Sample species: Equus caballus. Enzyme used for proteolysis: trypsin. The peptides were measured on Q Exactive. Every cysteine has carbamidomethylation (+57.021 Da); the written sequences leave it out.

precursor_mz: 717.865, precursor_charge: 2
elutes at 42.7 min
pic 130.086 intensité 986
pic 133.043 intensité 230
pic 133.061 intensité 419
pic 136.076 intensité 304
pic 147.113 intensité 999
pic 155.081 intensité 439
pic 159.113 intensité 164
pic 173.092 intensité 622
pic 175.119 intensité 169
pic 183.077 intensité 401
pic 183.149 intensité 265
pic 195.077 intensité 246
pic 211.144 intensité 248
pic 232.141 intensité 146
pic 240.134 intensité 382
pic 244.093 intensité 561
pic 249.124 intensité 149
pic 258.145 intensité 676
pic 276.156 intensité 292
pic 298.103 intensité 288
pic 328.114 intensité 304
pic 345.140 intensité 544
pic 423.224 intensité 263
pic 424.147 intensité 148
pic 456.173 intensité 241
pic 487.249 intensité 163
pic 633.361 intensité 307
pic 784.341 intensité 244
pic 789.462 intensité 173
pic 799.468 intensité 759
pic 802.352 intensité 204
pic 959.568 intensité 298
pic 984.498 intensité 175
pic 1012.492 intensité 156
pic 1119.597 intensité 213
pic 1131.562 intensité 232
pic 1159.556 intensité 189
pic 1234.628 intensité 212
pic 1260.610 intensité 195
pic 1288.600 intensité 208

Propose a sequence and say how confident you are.
  EADCGLRPLFEK (confidence 90%)

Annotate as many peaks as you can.
130.086	y1-NH3
133.043	imm C(cam)
147.113	y1
173.092	a2
183.077	b2-H2O
183.149	PL-CO internal
211.144	PL internal
258.145	y2-H2O
276.156	y2
298.103	b3-H2O
423.224	y3
633.361	y5
784.341	b7-H2O
789.462	y6
802.352	b7
959.568	y8
984.498	a9
1012.492	b9
1119.597	y9
1131.562	a10
1159.556	b10
1234.628	y10
1260.610	a11
1288.600	b11

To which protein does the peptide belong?
Prothrombin (F2, P00735, Bos taurus), residues 336 to 347 (not unique: other genes encoding it, 1).

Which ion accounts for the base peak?
m/z: 147.113 | Ion: y1 | Description: the last residue (K), charge 1+

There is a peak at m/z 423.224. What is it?
The ion y3 accounts for m/z 423.224: the last 3 residues (FEK), charge 1+.

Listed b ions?
b7, b9, b10 and b11.